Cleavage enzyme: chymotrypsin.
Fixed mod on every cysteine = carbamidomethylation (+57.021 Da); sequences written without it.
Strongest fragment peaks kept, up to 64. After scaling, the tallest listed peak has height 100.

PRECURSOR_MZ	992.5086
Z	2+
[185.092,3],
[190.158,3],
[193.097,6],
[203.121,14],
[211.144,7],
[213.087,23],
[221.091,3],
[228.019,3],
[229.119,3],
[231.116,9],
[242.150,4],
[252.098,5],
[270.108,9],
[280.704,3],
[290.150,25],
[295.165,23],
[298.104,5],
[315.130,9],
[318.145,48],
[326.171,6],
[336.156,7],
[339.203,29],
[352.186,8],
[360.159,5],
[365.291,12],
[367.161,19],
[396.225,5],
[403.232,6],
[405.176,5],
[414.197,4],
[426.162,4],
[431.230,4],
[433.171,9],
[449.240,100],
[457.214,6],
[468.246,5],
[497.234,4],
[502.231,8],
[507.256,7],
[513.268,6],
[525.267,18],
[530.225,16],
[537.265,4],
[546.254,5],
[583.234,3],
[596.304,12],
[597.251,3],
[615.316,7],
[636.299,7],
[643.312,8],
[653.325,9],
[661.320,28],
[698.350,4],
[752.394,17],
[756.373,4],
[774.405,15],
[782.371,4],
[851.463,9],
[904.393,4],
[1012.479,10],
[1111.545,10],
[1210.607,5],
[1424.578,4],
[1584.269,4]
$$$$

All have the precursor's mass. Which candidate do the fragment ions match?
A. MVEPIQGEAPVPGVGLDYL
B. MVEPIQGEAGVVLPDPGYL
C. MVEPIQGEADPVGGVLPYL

The answer is MVEPIQGEAGVVLPDPGYL, option B. For the b and y ions, the match counts are 5 for A, 12 for B and 5 for C.

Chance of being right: 0.99
Peak identities: {"203.121": "a2+", "231.116": "b2+", "270.108": "DPG internal", "295.165": "y2+", "315.130": "QGE internal", "318.145": "PGY internal", "326.171": "VEP internal", "339.203": "PIQ internal", "352.186": "y3+", "360.159": "b3+", "367.161": "PDPG internal", "396.225": "PIQG internal", "431.230": "y4-H2O+", "433.171": "DPGY internal", "449.240": "y4+", "457.214": "b4+", "468.246": "EPIQ internal", "525.267": "PIQGE internal", "530.225": "PDPGY internal", "546.254": "y5-H2O+", "596.304": "PIQGEA internal", "643.312": "y6-H2O+", "661.320": "y6+", "698.350": "b6+", "774.405": "y7+", "1012.479": "b10+", "1111.545": "b11+", "1210.607": "b12+"}